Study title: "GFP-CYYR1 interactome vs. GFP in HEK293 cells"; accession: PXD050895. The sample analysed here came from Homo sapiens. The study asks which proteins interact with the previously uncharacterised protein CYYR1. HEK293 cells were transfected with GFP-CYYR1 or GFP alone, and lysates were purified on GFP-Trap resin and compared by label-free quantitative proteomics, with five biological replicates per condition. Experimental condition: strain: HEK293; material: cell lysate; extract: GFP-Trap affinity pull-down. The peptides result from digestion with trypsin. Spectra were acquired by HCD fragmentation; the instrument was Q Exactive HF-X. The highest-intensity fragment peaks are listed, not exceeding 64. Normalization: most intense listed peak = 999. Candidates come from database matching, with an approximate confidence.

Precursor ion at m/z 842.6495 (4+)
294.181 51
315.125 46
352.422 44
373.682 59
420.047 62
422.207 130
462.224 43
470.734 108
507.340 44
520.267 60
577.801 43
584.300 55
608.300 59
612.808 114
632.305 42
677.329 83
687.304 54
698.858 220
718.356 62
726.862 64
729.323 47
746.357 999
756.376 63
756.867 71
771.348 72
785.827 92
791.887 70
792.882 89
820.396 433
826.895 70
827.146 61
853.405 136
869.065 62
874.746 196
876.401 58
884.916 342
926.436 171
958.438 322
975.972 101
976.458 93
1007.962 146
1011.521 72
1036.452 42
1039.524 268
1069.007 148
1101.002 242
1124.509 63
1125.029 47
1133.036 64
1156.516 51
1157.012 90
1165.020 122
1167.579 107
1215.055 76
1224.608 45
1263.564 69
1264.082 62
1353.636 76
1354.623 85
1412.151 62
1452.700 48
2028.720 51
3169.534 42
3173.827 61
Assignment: RPQYSNPPVQGEVM[Oxidation]EGADNQGAGEQGRPVRQ
Match probability: 99%
Precursor mass error: -2.1 ppm
Bonds covered: 16 of 30
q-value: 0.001
Order not shown by the fragments: R1-Y4, N19-Q20, G21-Q31
Peak identities:
  746.357 b6
  820.396 y16++
  884.916 y17++
  958.438 y18++
  1039.524 b9
  1101.002 y21++
  698.858 y13++
  874.746 y25+++
  926.436 y18-CH4SO++
  1069.007 y21-CH4SO++
  1007.962 y19++
  422.207 b7++
  1165.020 y22++
  612.808 b11++
  470.734 b8++
  1167.579 b10
  975.972 y19-CH4SO++
  1157.012 y22-NH3++ 13C
  677.329 b12++
  1353.636 b12
  791.887 y15++
  726.862 b13++
  1133.036 y22-CH4SO++
  756.376 y14++
  1412.151 y27++
  718.356 b13-NH3++
  520.267 b9++
  373.682 b6++
  608.300 internal PPVQGE
  876.401 y17-NH3++
  584.300 b10++
  687.304 internal PQYSNP
  1156.516 y22-NH3++
  294.181 internal PPV
  1452.700 b13
  729.323 b6-NH3
  1224.608 b11
  462.224 b8-NH3++
  577.801 y11++
  632.305 b5